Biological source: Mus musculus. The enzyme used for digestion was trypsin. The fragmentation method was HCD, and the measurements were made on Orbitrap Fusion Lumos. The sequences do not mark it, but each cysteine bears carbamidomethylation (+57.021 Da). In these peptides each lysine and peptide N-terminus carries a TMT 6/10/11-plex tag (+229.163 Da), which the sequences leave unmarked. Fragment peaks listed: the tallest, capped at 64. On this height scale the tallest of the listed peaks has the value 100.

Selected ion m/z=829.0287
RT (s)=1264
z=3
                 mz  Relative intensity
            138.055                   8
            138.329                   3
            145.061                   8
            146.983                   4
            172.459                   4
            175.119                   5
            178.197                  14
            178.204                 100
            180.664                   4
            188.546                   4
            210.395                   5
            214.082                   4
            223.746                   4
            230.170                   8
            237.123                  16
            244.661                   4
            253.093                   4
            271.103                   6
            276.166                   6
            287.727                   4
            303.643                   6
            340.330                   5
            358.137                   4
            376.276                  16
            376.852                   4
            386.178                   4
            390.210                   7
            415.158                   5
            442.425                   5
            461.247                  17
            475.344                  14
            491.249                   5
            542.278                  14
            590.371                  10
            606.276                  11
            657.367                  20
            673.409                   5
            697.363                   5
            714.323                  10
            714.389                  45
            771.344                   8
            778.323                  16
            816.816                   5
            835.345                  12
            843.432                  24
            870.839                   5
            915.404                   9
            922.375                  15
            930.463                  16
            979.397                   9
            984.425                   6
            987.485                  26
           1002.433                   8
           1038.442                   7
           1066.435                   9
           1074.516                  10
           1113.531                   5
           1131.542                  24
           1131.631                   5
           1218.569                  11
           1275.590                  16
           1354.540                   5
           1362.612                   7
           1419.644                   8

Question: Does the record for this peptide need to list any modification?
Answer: Yes, the peptide bears oxidation on M3.

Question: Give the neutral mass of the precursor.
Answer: 2484.064 Da, found by subtracting 1.00728 from the m/z and multiplying the difference by 3.

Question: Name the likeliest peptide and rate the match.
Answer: GGM(+15.99)DGDGSGSGSGSGSGSEGPVANTR
Conf.: near certain

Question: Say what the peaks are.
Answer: {"145.061": "internal GS", "175.119": "y1", "230.170": "whole tag", "276.166": "y2", "390.210": "y3", "461.247": "y4", "491.249": "b3", "542.278": "b4-CH4SO", "606.276": "b4", "657.367": "y6", "697.363": "y7-NH3", "714.323": "b6-CH4SO", "714.389": "y7", "771.344": "b7-CH4SO", "778.323": "b6", "835.345": "b7", "843.432": "y8", "915.404": "b9-CH4SO", "922.375": "b8", "930.463": "y9", "979.397": "b9", "987.485": "y10", "1002.433": "b10-CH4SO", "1038.442": "a10", "1066.435": "b10", "1074.516": "y11", "1113.531": "y12-H2O", "1131.542": "y12", "1218.569": "y13", "1275.590": "y14", "1354.540": "b14", "1362.612": "y15", "1419.644": "y16"}

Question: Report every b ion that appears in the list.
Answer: b3, b4, b6, b7, b8, b9, b10 and b14.

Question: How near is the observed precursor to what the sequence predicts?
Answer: Error +0.8 ppm vs. calculated m/z 829.0280.

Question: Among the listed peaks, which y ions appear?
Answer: y1, y2, y3, y4, y6, y7, y8, y9, y10, y11, y12, y13, y14, y15 and y16.

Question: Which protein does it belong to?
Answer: PHD finger protein 3 (Phf3, B2RQG2), residues 1601 to 1626.